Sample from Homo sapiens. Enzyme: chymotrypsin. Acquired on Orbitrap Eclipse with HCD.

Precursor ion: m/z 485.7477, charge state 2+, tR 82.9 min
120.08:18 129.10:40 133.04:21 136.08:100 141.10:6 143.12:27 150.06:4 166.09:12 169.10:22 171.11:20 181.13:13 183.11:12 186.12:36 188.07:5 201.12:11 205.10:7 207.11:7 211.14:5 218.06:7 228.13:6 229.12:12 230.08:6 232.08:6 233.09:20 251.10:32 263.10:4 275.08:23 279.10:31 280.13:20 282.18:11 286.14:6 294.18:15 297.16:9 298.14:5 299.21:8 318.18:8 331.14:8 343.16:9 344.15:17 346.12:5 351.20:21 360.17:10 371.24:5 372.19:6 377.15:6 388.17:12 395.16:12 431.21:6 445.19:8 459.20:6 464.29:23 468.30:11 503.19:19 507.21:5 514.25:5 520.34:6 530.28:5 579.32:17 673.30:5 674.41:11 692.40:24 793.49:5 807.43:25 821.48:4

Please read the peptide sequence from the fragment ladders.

From precursor m/z 485.7477 and charge 2+, the neutral mass comes to 969.481 Da.

y series read C-terminus first; origin at water plus a proton (19.018):
y1 166.09: +147.07 = F
y2 294.18: +128.09 = K
y3 351.20: +57.02 = G
y4 464.29: +113.09 = L/I
y5 579.32: +115.03 = D
y6 692.40: +113.08 = L/I
y7 807.43: +115.03 = D
Remainder from the last y ion to MH+: 163.06 = Y

b ladder (N-terminus first), start = proton (1.007):
b2 279.10: +278.09 = possibly D + Y, or F + M, or M + M(+15.99)
b4 507.21: +228.11 = possibly D + L/I, or E + V, or M + P

The match is YDLDLGKF (calculated mass 969.481 Da). The masses do not tell L from I, so that choice is not read from the ladders.

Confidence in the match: 99%
Marked peaks: 120.08 is F immonium | 136.08 is Y immonium | 166.09 is y1 | 251.10 is a2 | 279.10 is b2 | 286.14 is internal DLG | 294.18 is y2 | 299.21 is internal LGK | 344.15 is internal DLD | 351.20 is y3 | 464.29 is y4 | 507.21 is b4 | 579.32 is y5 | 692.40 is y6 | 807.43 is y7